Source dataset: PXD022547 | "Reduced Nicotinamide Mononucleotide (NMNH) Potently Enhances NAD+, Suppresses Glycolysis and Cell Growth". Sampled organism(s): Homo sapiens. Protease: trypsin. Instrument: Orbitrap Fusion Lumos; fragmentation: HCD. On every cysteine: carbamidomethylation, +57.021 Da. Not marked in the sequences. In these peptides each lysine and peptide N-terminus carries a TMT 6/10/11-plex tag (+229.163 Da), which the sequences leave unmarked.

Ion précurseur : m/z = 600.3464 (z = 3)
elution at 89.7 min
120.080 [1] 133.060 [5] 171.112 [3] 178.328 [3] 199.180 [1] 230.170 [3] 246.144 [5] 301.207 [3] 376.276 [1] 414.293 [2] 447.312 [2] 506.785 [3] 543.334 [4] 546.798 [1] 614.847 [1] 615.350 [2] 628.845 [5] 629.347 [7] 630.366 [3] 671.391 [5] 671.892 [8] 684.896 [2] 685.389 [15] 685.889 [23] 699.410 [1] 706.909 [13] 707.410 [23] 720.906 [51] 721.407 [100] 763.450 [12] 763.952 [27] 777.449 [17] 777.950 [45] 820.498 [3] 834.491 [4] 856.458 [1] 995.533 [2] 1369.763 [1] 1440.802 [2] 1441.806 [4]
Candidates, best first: {"ALESPERPFLAILGG": "high"}
Theoretical neutral mass: 1798.0192 Da
Precursor mass error: -1.0 ppm
Bonds covered: 11 of 14
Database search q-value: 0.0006
Specificity: one end was not made by the enzyme
Stretches of unproven order: P5-E6, P8-F9
Peak labels: 120.080 = immonium F, 133.060 = y2+, 230.170 = cleaved tag, 246.144 = y3+, 301.207 = b1+, 414.293 = b2+, 506.785 = b7++, 543.334 = b3+, 546.798 = b8-NH3++, 628.845 = b9++, 629.347 = b9++ isotope, 630.366 = b4+, 685.389 = b10++, 685.889 = b10++ isotope, 720.906 = b11++, 777.449 = b12++, 856.458 = b6+, 995.533 = b7-NH3+, 1369.763 = b10+, 1440.802 = b11+